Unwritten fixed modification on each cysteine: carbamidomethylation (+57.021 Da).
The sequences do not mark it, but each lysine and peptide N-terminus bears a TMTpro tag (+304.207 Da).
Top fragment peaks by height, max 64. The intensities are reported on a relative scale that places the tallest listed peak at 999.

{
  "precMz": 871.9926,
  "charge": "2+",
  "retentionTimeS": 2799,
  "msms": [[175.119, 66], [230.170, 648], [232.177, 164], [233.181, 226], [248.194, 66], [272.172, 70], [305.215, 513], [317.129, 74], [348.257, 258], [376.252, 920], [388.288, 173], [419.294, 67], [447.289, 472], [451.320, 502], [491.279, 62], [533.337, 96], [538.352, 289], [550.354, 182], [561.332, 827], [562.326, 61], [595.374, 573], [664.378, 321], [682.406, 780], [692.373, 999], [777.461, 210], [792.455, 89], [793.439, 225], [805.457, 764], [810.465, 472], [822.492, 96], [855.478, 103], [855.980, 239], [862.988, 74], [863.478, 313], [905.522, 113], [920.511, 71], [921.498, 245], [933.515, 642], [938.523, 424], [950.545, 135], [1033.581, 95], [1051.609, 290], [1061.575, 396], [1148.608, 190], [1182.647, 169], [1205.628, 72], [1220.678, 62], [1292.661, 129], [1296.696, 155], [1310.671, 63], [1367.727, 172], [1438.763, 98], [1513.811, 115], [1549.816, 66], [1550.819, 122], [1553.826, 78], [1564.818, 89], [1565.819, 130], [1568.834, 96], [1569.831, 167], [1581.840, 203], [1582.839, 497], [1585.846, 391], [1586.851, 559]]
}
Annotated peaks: 451.32: y1 | 538.35: y2 | 595.37: y3 | 682.41: y4 | 810.47: y5 | 938.52: y6 | 1051.61: y7 | 1182.65: y8 | 1296.70: y9 | 1367.73: y10 | 376.25: b1 | 447.29: b2 | 561.33: b3 | 692.37: b4 | 805.46: b5 | 933.52: b6 | 1061.58: b7 | 1148.61: b8 | 1205.63: b9 | 1292.66: b10 | 792.46: y5-H2O | 793.44: y5-NH3 | 920.51: y6-H2O | 921.50: y6-NH3 | 348.26: a1 | 419.29: a2 | 533.34: a3 | 664.38: a4 | 777.46: a5 | 905.52: a6 | 1033.58: a7 | 862.99: parent-H2O²⁺ | 863.48: parent-NH3²⁺ | 317.13: internal ANM | 305.22: tag ion
Shortlist:
#1 AANMLQQSGSK	99%
Mods: only the fixed ones | Molecular formula: C61[13C]14H129N17[15N]4O23S | Calculated mass: 1741.9642 Da | Share of listed intensity explained: 70% | Backbone bonds with an ion: 10 of 10 | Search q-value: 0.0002 | Organism: Homo sapiens | Neutral mass: 1741.971 Da | Order not fixed by the main ion series: none

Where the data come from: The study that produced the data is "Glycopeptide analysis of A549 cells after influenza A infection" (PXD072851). Sample conditions: organism: Homo sapiens; influenza A virus; strain: A549; material: cells; fraction: F13. The proteins had been digested by trypsin. Acquired with HCD fragmentation.